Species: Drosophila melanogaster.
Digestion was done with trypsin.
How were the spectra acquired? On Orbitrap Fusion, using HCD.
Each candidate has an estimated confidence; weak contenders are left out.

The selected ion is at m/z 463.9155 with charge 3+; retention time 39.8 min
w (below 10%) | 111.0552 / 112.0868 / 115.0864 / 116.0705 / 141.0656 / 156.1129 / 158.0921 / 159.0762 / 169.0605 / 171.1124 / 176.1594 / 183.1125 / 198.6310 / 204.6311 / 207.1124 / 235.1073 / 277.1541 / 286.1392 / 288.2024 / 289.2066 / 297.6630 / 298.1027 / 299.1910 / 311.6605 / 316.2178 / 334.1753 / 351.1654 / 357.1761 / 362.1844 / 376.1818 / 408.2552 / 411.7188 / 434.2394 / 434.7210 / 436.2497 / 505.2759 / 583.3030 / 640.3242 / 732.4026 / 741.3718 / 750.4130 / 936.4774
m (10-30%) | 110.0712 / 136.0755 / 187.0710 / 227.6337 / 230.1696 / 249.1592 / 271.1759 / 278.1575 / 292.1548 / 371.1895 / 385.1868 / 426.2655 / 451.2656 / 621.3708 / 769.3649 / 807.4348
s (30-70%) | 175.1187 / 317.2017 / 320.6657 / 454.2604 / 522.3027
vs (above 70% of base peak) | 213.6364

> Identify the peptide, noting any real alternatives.
(tmt)-SHEGEVAYIR 99%

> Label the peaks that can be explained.
- immonium H, 110.07
- immonium R-17, 112.09
- immonium Y, 136.08
- y(1)-17, 158.09
- internal-EG-28, 159.08
- internal-EG-18, 169.06
- internal-VA, 171.11
- y(1), 175.12
- internal-EG, 187.07
- internal-AY-28, 207.11
- b(2)^2, 227.63
- intact tag, 230.17
- internal-AY, 235.11
- internal-YI-28, 249.16
- y(2)-17, 271.18
- internal-YI, 277.15
- internal-GEV, 286.14
- y(2), 288.20
- a(1), 289.21
- b(3)^2, 292.15
- b(4)-18^2, 311.66
- b(1), 317.20
- b(4)^2, 320.67
- internal-VAY, 334.18
- internal-GEVA, 357.18
- b(5)-18^2, 376.18
- b(5)^2, 385.19
- a(2), 426.27
- y(3)-17, 434.24
- b(6)^2, 434.72
- b(2)-18, 436.25
- y(3), 451.27
- b(2), 454.26
- y(4)-17, 505.28
- y(4), 522.30
- b(3), 583.30
- y(5), 621.37
- b(4), 640.32
- y(6)-18, 732.40
- a(5), 741.37
- y(6), 750.41
- b(5), 769.36
- y(7), 807.43
- y(8), 936.48

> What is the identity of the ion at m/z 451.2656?
m/z 451.2656 corresponds to y(3), i.e. the last 3 residues (YIR), charge 1+.

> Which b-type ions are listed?
b1, b2, b3, b4, b5 and b6.

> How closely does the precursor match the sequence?
The calculated m/z comes out at 463.9156, for an error of -0.3 ppm.